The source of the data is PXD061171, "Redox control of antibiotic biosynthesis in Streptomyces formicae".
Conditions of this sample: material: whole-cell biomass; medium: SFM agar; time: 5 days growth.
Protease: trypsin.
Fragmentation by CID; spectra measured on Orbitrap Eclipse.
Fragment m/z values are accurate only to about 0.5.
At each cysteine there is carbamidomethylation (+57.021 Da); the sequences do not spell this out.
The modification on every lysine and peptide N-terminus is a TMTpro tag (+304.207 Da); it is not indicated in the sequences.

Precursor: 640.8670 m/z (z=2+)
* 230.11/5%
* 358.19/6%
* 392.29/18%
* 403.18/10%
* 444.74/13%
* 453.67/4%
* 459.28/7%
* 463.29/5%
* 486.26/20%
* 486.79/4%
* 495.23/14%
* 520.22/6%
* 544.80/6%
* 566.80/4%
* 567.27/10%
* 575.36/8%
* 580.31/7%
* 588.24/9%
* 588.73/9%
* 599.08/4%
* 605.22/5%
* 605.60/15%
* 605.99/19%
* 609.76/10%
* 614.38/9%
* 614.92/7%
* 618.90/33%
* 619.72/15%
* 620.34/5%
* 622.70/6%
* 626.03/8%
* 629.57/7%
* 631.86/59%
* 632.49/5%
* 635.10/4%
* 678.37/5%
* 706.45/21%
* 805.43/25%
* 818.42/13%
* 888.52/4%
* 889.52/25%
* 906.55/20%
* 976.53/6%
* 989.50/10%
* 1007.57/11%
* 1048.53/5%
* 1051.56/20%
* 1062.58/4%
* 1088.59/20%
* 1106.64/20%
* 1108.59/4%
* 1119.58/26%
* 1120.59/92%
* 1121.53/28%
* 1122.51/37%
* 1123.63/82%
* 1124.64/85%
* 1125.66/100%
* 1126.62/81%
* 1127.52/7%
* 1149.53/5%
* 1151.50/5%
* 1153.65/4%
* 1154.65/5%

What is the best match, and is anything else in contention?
{"SAGWVTTVR": "high"}

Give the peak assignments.
358.19 [y3-17] | 392.29 [b1] | 459.28 [y4-17] | 463.29 [b2] | 520.22 [b3] | 575.36 [y5] | 631.86 [prec-18(2+)] | 678.37 [a4] | 706.45 [b4] | 805.43 [b5] | 818.42 [y7] | 888.52 [b6-18] | 889.52 [y8] | 906.55 [b6] | 989.50 [b7-18] | 1007.57 [b7] | 1088.59 [b8-18] | 1106.64 [b8]

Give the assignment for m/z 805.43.
The signal at m/z 805.43 is annotated b5: the first 5 residues (SAGWV), charge 1+.

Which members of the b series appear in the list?
b1, b2, b3, b4, b5, b6, b7 and b8.

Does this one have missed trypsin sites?
There are none.

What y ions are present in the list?
y5, y7 and y8.